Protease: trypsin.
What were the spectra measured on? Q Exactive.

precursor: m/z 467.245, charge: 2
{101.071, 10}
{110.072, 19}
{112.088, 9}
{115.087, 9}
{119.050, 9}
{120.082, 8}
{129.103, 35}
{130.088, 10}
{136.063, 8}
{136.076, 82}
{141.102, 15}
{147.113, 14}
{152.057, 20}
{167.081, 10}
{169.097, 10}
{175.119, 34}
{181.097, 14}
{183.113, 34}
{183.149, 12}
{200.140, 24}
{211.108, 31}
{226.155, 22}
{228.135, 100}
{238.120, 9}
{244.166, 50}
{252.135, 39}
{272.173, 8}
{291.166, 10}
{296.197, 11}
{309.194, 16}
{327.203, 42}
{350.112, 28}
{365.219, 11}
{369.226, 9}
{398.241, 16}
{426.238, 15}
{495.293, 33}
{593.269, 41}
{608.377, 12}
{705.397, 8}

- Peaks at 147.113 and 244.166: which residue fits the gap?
  The residue mass of proline (P) is 97.053, which matches the gap of 97.053.

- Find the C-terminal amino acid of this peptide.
  It is lysine (K).

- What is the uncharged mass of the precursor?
  Applying (m/z − 1.00728) × 2 yields 932.475 Da.

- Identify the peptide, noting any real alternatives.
  INLPAT(ph)PK (secure)

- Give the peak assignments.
  * 147.113 = y1
* 244.166 = y2
* 593.269 = y5
* 228.135 = b2
* 129.103 = y1-18
* 130.088 = y1-17
* 226.155 = y2-18
* 327.203 = y3-98
* 398.241 = y4-98
* 495.293 = y5-98
* 608.377 = y6-98
* 211.108 = b2-17
* 200.140 = a2
* 141.102 = internal PA-28
* 169.097 = internal PA
* 350.112 = internal PAT(ph)

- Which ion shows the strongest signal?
  m/z 228.135 is assigned as b2, that is, the first 2 residues (IN), charge 1+.

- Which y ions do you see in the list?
  y1, y2 and y5.

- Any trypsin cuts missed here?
  No missed sites.

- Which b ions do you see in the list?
  b2.